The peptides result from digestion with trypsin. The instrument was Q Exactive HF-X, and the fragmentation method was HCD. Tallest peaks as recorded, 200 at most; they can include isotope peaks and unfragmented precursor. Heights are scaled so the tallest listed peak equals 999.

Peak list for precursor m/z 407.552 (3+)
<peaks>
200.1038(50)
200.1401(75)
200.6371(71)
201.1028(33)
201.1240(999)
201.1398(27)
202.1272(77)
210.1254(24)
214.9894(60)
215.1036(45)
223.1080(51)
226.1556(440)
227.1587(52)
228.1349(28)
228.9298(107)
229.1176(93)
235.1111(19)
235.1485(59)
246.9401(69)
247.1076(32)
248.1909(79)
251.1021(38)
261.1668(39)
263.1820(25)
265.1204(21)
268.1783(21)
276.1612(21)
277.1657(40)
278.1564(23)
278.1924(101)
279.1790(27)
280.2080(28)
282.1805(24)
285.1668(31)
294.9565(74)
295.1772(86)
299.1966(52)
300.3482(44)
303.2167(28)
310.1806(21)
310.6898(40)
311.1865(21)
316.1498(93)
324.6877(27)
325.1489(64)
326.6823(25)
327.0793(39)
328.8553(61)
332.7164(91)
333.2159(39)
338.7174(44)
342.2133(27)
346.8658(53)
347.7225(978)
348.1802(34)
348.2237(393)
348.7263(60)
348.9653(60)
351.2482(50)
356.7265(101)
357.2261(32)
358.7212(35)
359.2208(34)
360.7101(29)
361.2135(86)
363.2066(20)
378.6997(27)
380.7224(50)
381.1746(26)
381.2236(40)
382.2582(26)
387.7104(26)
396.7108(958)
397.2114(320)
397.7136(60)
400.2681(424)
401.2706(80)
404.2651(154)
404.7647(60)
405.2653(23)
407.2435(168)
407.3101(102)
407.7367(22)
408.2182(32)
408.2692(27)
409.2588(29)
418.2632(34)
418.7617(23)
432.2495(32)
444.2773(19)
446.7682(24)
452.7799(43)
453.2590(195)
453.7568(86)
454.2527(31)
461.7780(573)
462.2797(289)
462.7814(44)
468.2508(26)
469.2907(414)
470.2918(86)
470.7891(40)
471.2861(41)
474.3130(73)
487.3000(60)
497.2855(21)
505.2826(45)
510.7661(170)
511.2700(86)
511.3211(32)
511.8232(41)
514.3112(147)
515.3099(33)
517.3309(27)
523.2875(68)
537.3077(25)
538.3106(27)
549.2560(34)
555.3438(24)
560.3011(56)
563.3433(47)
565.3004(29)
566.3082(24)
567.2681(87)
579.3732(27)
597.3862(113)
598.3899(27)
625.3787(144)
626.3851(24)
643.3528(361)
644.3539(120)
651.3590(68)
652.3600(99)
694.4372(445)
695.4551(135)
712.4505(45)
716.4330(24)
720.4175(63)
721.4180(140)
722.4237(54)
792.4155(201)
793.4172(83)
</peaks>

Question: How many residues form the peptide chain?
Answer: Length: 10 residues.

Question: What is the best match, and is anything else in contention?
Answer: TVDLPKS[+79.9663]PKR (0.99)

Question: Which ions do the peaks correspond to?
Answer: 200.6371 y3 2+, 201.1240 b2, 201.1398 y3 2+ isotope, 202.1272 b2 isotope, 215.1036 internal VD, 226.1556 internal PK, 227.1587 internal PK isotope, 229.1176 internal DL, 235.1485 y4-H3PO4 2+, 299.1966 y5-H3PO4 2+, 303.2167 y2, 316.1498 b3, 347.7225 y6-H3PO4 2+, 348.1802 y5 2+, 348.2237 y6-H3PO4 2+ isotope, 348.7263 y6-H3PO4 2+ 2nd isotope, 382.2582 y3-H2O, 387.7104 y6-H2O 2+, 396.7108 y6 2+, 397.2114 y6 2+ isotope, 397.7136 y6 2+ 2nd isotope, 400.2681 y3, 401.2706 y3 isotope, 404.2651 y7-H3PO4 2+, 404.7647 y7-H3PO4 2+ isotope, 405.2653 y7-H3PO4 2+ 2nd isotope, 453.2590 y7 2+, 453.7568 y7 2+ isotope, 461.7780 y8-H3PO4 2+, 462.2797 y8-H3PO4 2+ isotope, 462.7814 y8-H3PO4 2+ 2nd isotope, 469.2907 y4-H3PO4, 470.2918 y4-H3PO4 isotope, 510.7661 y8 2+, 511.2700 y8 2+ isotope, 549.2560 y4-H2O, 560.3011 y9 2+, 567.2681 y4, 597.3862 y5-H3PO4, 598.3899 y5-H3PO4 isotope, 694.4372 y6-H3PO4, 792.4155 y6, 793.4172 y6 isotope

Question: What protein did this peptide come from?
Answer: Protein THEMIS (THEMIS, Q8N1K5), residues 578 to 587.

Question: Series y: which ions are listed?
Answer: y2, y3, y4, y5, y6, y7, y8 and y9.

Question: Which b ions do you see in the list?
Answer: b2 and b3.